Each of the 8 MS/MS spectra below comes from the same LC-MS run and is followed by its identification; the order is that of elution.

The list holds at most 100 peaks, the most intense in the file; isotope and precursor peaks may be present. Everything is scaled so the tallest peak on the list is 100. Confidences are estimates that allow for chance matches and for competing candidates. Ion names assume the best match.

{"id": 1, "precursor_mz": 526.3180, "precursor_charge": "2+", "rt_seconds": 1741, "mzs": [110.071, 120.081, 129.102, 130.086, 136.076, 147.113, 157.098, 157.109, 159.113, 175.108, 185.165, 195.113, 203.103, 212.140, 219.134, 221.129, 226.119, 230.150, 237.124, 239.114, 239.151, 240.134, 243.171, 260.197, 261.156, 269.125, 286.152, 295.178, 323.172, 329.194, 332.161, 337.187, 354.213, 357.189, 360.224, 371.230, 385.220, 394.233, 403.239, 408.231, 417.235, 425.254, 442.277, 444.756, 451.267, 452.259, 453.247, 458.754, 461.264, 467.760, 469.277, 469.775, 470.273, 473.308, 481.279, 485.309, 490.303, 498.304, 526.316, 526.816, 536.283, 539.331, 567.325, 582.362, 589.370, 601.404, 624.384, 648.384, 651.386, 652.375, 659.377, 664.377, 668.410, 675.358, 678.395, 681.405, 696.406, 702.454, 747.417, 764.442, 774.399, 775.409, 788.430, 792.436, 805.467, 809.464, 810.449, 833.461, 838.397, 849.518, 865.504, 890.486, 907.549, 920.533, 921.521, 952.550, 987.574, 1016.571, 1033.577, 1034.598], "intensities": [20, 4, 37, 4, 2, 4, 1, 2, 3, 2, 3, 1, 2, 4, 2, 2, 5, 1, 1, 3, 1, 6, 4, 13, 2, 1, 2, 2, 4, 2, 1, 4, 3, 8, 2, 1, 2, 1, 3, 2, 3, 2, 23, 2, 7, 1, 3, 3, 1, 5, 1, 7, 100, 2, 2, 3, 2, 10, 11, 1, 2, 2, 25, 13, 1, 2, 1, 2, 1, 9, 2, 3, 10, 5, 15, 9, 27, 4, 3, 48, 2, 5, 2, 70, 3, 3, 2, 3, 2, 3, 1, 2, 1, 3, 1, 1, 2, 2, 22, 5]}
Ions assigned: y2 +KI at 260.197, y4 +PQ at 485.309, y5 +P at 582.362, b2 +RE at 286.152, b3 +A at 357.189, b4 +L at 470.273, b5 +P at 567.325, b6 +P at 664.377, b7 +Q at 792.436, b8 +K at 920.533, y2-NH3 at 243.171, y3-NH3 at 371.230, b2-NH3 at 269.125, b4-H2O at 452.259, b4-NH3 at 453.247, b7-NH3 at 775.409, a3 at 329.194, a4 at 442.277, a5 at 539.331, a7 at 764.442, parent^2+ at 526.316, int PPQ at 323.172, int PQK at 354.213, int PPQK at 451.267, parent^2+ isotope at 526.816
First choice: REALPPQKI, probability 0.99
Bond coverage: 7 of 8 | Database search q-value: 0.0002
Probable co-eluting peptide: TTFTKIVNK, 2+, precursor 526.31. Ions: y1 at 147.113, b2 at 203.103, y2 at 261.156, y3 at 360.224, y4 at 473.308, y5 at 601.404, y6 at 702.454, y7 at 849.518

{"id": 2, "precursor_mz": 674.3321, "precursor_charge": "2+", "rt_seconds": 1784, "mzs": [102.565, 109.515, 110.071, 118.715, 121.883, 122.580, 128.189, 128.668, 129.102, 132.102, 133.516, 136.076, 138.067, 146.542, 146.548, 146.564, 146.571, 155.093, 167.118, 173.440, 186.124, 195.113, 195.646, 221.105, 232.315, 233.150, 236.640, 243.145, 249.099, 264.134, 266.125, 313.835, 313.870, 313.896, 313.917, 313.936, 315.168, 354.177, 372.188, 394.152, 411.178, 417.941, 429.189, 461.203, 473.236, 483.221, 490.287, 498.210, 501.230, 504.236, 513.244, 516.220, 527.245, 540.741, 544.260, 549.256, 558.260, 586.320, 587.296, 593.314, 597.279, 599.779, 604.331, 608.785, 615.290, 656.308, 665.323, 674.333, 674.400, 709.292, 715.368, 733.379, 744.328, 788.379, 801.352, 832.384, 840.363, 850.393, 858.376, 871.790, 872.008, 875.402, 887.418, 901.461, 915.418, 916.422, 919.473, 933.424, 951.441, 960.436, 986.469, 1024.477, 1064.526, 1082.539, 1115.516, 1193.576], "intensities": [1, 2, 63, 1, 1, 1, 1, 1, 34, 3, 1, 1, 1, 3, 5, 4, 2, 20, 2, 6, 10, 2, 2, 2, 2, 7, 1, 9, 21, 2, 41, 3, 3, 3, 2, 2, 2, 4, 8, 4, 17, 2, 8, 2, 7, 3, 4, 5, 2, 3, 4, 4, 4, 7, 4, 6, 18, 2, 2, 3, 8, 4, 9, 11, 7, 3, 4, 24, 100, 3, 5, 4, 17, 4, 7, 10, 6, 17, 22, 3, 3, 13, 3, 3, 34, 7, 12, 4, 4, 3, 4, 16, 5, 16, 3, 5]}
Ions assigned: y1 +L at 132.102, y2 +T at 233.150, y4 +KE at 490.287, y6 +GG at 604.331, y7 +E at 733.379, y9 +SV at 919.473, y10 +Y at 1082.539, b2 +HQ at 266.125, b3 +Y at 429.189, b4 +S at 516.220, b5 +V at 615.290, b6 +E at 744.328, b7 +G at 801.352, b8 +G at 858.376, b9 +K at 986.469, b10 +E at 1115.516, b10^2+ at 558.260, b11^2+ +T at 608.785, y6-H2O at 586.320, y7-H2O at 715.368, y9-H2O at 901.461, y10-H2O at 1064.526, y11-NH3 at 1193.576, b2-NH3 at 249.099, b3-H2O at 411.178, b4-H2O at 498.210, b5-H2O at 597.279, b8-H2O at 840.363, b10-H2O^2+ at 549.256, b11-H2O^2+ at 599.779, a5 at 587.296, parent-H2O^2+ at 665.323, parent^2+ at 674.333, int GK at 186.124, int GGK at 243.145, int GKE at 315.168, int EGGK at 372.188, Imm-H at 110.071, Imm-Y at 136.076
First choice: HQYSVEGGKETL, probability 0.99
Bond coverage: 10 of 11 | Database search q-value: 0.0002

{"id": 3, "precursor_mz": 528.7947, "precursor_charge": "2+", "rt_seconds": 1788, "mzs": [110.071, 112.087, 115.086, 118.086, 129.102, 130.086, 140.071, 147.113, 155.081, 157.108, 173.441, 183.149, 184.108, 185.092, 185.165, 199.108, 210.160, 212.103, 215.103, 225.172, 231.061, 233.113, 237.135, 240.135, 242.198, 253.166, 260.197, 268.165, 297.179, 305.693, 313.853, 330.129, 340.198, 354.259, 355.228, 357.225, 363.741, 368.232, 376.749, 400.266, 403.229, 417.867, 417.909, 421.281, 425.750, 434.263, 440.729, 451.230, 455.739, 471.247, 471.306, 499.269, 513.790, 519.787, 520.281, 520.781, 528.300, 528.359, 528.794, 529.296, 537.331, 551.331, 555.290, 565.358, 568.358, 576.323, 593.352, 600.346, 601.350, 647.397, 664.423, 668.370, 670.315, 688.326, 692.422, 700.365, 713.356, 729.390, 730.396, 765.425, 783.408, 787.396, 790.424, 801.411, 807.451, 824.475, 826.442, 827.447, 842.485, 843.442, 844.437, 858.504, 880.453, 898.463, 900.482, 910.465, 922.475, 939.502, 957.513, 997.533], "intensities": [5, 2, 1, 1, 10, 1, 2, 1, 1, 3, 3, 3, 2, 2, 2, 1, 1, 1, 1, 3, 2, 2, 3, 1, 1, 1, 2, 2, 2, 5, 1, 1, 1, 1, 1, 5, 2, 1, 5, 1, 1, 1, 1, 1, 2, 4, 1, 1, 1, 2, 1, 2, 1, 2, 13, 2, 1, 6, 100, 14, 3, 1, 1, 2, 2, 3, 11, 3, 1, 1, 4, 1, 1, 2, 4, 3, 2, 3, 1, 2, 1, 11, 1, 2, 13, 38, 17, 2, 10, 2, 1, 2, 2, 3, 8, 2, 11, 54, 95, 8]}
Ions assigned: y1 +V at 118.086, y2 +D at 233.113, y6 at 700.365, y7 +S at 787.396, y8 +I at 900.482, b3 +RIS at 357.225, b5^2+ +PR at 305.693, b6^2+ +V at 355.228, b7 +D at 824.475, b8 +D at 939.502, y2-H2O at 215.103, y3-H2O at 330.129, b2-NH3 at 253.166, b3-NH3 at 340.198, b5-NH3 at 593.352, b5-NH3^2+ at 297.179, b6-NH3 at 692.422, b7-NH3 at 807.451, b8-NH3 at 922.475, a2 at 242.198, parent-H2O^2+ at 519.787, parent-NH3^2+ at 520.281, parent^2+ at 528.794, int SP at 185.092, int DD at 231.061, Imm-R-NH3 at 112.087, parent-NH3^2+ isotope at 520.781, parent^2+ isotope at 529.296
First choice: RISPRVDDV, probability 0.99
Bond coverage: 7 of 8 | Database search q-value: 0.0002

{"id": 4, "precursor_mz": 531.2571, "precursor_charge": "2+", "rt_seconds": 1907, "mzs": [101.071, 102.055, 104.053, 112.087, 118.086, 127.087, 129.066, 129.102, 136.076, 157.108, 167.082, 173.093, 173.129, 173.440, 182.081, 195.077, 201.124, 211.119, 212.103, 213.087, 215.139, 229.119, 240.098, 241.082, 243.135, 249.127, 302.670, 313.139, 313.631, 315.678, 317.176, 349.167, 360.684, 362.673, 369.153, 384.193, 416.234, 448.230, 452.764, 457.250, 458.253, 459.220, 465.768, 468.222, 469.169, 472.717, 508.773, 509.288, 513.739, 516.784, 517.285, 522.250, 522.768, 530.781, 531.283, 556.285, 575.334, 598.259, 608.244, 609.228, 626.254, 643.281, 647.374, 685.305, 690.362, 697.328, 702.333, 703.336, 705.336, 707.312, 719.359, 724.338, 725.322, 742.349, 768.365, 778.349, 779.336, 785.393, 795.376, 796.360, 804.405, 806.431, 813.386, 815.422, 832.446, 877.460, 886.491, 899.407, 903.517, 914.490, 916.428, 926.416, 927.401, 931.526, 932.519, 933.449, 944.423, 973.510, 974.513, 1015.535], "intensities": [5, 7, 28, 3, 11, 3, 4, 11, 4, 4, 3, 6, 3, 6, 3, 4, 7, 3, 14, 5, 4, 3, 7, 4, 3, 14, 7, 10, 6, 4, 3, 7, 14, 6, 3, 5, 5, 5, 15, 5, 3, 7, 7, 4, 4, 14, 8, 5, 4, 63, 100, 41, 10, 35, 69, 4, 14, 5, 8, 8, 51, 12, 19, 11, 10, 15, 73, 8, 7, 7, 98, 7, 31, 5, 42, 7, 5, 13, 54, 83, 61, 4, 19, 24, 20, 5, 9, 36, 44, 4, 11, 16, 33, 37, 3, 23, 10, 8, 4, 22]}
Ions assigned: y1 +V at 118.086, y2 +M at 249.127, y5 +RVA at 575.334, y6 +D at 690.362, y7 +N at 804.405, y8 +E at 933.449, b5 at 643.281, b6 +V at 742.349, b7 +A at 813.386, b8 +M at 944.423, b8^2+ at 472.717, y8-NH3 at 916.428, b2-H2O at 240.098, b2-NH3 at 241.082, b4-H2O at 469.169, b5-NH3 at 626.254, b5-H2O^2+ at 313.139, b5-NH3^2+ at 313.631, b6-H2O at 724.338, b6-NH3 at 725.322, b6-H2O^2+ at 362.673, b7-H2O at 795.376, b7-NH3 at 796.360, b8-H2O at 926.416, b8-NH3 at 927.401, a1 at 101.071, a7 at 785.393, parent-H2O^2+ at 522.250, int RVAM at 458.253, Imm-E at 102.055, Imm-M at 104.053, Imm-R-NH3 at 112.087
First choice: QENDRVAMV, probability 0.99
Bond coverage: 8 of 8 | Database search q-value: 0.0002

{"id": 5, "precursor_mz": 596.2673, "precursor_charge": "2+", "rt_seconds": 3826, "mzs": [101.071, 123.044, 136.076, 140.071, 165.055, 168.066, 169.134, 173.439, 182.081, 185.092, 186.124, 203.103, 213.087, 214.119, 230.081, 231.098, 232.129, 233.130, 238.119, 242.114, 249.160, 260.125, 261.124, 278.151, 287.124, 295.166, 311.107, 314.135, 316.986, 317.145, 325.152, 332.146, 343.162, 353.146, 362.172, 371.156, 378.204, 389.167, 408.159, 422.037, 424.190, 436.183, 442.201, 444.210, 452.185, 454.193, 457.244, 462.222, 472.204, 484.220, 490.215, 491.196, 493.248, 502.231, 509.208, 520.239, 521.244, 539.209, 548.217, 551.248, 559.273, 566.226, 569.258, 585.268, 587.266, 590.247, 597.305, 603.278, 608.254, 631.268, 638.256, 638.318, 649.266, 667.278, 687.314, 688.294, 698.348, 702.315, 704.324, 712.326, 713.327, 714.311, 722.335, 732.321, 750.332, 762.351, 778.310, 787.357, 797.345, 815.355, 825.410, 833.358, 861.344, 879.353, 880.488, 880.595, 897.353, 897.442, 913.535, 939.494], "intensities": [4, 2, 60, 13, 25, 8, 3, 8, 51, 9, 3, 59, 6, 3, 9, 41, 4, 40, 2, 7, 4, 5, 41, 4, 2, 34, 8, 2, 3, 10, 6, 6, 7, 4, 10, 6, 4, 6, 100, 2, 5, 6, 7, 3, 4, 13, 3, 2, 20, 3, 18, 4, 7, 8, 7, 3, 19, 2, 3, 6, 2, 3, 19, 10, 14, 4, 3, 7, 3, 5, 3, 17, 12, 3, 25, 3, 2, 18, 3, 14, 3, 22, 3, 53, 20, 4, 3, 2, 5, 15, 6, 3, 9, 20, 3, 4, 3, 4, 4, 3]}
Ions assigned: y1 +Y at 182.081, y2 +L at 295.166, y3 +M[+15.9949] at 442.201, y5 +PY at 702.315, b2 +TE at 231.098, b3 +T at 332.146, b4 +G at 389.167, b5 +T at 490.215, b6 +P at 587.266, b7 +Y at 750.332, y3-CH4SO at 378.204, y3-H2O at 424.190, y5-CH4SO at 638.318, y8-CH4SO at 897.442, b2-H2O at 213.087, b3-H2O at 314.135, b4-H2O at 371.156, b5-H2O at 472.204, b6-H2O at 569.258, b7-H2O at 732.321, b8-H2O at 879.353, a2 at 203.103, a5 at 462.222, a6 at 559.273, a7 at 722.335, int PY-CO at 233.130, int TGT-H2O at 242.114, int TGT at 260.125, int PY at 261.124, int YM[+15.9949] at 311.107, int TPY at 362.172, int PYM[+15.9949] at 408.159, int TPYM[+15.9949] at 509.208, int PYM[+15.9949]L at 521.244, Imm-Y at 136.076
First choice: TETGTPYM[+15.9949]LY, probability 0.99
Bond coverage: 8 of 9 | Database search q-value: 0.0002

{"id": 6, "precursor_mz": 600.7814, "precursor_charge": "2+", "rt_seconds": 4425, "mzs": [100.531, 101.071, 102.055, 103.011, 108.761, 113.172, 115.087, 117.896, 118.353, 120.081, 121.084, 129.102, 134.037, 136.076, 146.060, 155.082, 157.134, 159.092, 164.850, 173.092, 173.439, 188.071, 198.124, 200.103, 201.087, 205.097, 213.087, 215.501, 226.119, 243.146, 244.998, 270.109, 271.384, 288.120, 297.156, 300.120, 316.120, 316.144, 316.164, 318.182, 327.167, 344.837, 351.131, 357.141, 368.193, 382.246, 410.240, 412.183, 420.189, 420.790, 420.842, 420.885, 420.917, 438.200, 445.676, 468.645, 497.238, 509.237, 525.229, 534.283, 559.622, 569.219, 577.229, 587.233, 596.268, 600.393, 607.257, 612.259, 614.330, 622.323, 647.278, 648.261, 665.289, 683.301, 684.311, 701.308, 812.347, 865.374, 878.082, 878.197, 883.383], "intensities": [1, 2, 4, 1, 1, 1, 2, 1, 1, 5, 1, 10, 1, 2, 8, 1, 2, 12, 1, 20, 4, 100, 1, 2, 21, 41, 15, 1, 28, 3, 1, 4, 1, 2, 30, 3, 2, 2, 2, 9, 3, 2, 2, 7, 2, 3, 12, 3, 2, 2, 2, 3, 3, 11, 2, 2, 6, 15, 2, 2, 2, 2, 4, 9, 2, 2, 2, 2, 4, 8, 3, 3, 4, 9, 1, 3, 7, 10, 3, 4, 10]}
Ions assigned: y1 +W at 205.097, y2 +L at 318.182, y5 +PQA at 614.330, b2 +AE at 201.087, b3 +S at 288.120, b6 +SPD at 587.233, b8 +PQ at 812.347, b9 +A at 883.383, b3-H2O at 270.109, b4-H2O at 357.141, b6-H2O at 569.219, b9-H2O at 865.374, a2 at 173.092, int PQA at 297.156, int SPD at 300.120, int PQAL at 410.240, int DPQA at 412.183, int PDPQ at 438.200, int PDPQA at 509.237, int PDPQAL at 622.323, Imm-Q at 101.071, Imm-E at 102.055, Imm-W at 159.092
First choice: AESSPDPQALW, probability 0.99
Bond coverage: 6 of 10 | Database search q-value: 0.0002

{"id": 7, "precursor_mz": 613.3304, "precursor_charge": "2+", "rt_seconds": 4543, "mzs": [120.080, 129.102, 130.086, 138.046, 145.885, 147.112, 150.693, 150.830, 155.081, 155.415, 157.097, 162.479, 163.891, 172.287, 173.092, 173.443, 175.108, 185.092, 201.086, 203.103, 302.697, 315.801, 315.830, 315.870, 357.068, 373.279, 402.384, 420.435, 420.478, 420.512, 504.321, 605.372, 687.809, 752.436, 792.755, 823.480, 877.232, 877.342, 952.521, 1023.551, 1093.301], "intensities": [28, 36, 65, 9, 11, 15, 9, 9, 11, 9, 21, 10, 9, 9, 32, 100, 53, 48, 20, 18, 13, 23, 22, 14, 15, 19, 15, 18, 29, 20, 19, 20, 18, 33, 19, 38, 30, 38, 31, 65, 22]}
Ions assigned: y1 +K at 147.112, y3 +LL at 373.279, y4 +M at 504.321, y5 +T at 605.372, y6 +F at 752.436, y7 +A at 823.480, y8 +E at 952.521, y9 +A at 1023.551, b2 +TT at 203.103, y1-H2O at 129.102, y1-NH3 at 130.086, b2-H2O at 185.092, a2 at 175.108, int TA-H2O at 155.081, int TA at 173.092, int AE at 201.086, Imm-F at 120.080
First choice: TTAEAFTMLLK, probability 0.99
Bond coverage: 8 of 10 | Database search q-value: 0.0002

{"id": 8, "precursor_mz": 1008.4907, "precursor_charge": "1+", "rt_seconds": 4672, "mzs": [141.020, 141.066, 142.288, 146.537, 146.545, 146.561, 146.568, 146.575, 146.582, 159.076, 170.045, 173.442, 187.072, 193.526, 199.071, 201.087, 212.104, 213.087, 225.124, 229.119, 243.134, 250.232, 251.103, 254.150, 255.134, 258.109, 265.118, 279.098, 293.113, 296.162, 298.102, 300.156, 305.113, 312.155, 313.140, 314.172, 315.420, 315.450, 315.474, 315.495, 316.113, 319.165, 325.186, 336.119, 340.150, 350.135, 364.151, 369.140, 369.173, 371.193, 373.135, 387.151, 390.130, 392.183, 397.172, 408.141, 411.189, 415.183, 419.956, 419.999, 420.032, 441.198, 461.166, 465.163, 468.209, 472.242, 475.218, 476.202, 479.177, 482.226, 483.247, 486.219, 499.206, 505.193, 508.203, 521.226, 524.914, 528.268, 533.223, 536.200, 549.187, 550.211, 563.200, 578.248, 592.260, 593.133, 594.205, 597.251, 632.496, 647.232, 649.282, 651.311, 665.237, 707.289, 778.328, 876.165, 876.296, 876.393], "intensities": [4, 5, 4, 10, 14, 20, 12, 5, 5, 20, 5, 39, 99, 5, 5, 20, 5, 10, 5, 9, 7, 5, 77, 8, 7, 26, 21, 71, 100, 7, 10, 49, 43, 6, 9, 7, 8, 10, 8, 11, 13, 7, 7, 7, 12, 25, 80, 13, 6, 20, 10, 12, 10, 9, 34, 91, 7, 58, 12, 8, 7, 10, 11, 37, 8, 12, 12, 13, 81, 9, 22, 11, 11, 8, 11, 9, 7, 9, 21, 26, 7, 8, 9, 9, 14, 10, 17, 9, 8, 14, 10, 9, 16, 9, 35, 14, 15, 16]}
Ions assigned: b2 +GE at 187.072, b3 +I at 300.156, b4 +D at 415.183, b5 +Y at 578.248, b6 +E at 707.289, b7 +A at 778.328, b4-H2O at 397.172, a2 at 159.076
First choice: GEIDYEAIV, probability 0.98
Bond coverage: 6 of 8 | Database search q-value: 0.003

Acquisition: The origin of the sample is Homo sapiens. Enzyme field: none; sample not digested. Measurements were performed with Orbitrap Fusion as the instrument.